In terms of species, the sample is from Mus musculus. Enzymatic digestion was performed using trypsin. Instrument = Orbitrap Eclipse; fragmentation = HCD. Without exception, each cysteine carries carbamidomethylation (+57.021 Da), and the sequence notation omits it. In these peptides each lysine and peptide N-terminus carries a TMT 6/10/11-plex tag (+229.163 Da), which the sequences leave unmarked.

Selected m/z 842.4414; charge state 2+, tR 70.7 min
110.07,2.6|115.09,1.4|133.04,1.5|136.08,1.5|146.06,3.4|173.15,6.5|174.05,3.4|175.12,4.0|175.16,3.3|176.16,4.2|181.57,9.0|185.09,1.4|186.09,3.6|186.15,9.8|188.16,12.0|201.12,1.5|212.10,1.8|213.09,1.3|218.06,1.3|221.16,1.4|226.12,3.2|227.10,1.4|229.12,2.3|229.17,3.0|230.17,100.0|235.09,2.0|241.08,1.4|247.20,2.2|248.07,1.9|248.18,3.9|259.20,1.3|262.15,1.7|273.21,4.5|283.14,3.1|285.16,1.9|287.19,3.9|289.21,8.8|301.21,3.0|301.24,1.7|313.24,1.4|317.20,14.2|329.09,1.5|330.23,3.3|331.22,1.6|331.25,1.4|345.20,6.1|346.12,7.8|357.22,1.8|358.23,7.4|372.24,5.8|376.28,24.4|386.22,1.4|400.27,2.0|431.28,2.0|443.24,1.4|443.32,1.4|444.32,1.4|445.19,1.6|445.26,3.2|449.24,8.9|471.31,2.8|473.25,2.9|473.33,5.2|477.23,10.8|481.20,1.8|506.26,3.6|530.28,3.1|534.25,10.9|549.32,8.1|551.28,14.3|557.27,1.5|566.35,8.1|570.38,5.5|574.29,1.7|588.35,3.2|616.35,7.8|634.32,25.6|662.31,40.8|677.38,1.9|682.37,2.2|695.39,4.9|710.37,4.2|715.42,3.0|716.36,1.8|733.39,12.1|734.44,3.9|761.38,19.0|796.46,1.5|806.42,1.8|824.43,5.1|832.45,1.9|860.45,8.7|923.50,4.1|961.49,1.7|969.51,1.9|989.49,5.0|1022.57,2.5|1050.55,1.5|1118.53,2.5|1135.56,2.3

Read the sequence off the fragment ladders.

The uncharged mass of the precursor at m/z 842.4414 (2+) is 1682.868 Da.

y ions read from the C-terminal end; the starting point is water plus a proton (19.018):
y1 376.28: +357.26 = K(+229.16)
y2 566.35: +190.07 = W(+3.99)
y3 695.39: +129.04 = E
y4 824.43: +129.04 = E
y5 923.50: +99.07 = V
y6 1022.57: +99.07 = V
What is left from the last y ion to MH+: 661.31 = an open gap

b ladder, starting at 1.007 for a proton, read from the N-terminus:
b1 317.20: +316.19 = S with the terminal +229.16
b2 477.23: +160.03 = C(+57.02)
b3 534.25: +57.02 = G
b4 662.31: +128.06 = Q
b5 761.38: +99.07 = V
b6 860.45: +99.07 = V
b7 989.49: +129.04 = E
b8 1118.53: +129.04 = E
Difference between MH+ less water and the last b ion: 547.33 = an open gap

The peptide in the match is SCGQVVEEW(kyn)K, at 1682.870 Da by calculation.

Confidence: 0.90
Fragment matches: cleaved tag 230.17, b(4) 662.31, a(4) 634.32, y(1) 376.28, b(5) 761.38, b(1) 317.20, a(5) 733.39, b(3) 534.25, b(2) 477.23, a(2) 449.24, a(1) 289.21, b(6) 860.45, y(2)-NH3 549.32, y(2) 566.35, int CGQ 346.12, y(4) 824.43, b(7) 989.49, y(3) 695.39, y(5) 923.50, a(3) 506.26, b(8) 1118.53, y(6) 1022.57, y(3)-H2O 677.38, a(6) 832.45, int GQV 285.16, y(4)-H2O 806.42, a(7) 961.49, int CGQV 445.19, Imm-C(cam) 133.04